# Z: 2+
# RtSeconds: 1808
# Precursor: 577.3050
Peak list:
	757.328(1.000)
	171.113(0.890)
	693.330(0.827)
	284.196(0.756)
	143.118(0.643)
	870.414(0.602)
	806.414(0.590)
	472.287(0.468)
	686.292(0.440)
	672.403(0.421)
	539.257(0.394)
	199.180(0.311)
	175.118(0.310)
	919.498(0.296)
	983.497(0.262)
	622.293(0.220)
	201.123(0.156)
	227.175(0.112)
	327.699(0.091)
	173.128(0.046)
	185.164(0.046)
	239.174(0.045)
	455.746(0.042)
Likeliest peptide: AVILAM(ox)GSGYR (prob. 99%)
Modifications: oxidation on M6
Molecular formula: C50H84N14O15S
Mass error: -0.6 ppm
Stretches of unproven order: A1-V2, G7-Y10
Interpreted peaks: y7 = 757.328 | b2 = 171.113 | y7-CH4SO = 693.330 | b3 = 284.196 | a2 = 143.118 | y8 = 870.414 | y8-CH4SO = 806.414 | y6 = 686.292 | y5 = 539.257 | int IL-CO = 199.180 | y1 = 175.118 | y9-CH4SO = 919.498 | y9 = 983.497 | y6-CH4SO = 622.293 | int IL = 227.175

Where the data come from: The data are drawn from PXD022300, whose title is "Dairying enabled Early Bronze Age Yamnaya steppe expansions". The sample: organism: Homo sapiens; material: dental calculus (ancient). The protease used was trypsin. The spectra were recorded on Q Exactive HF.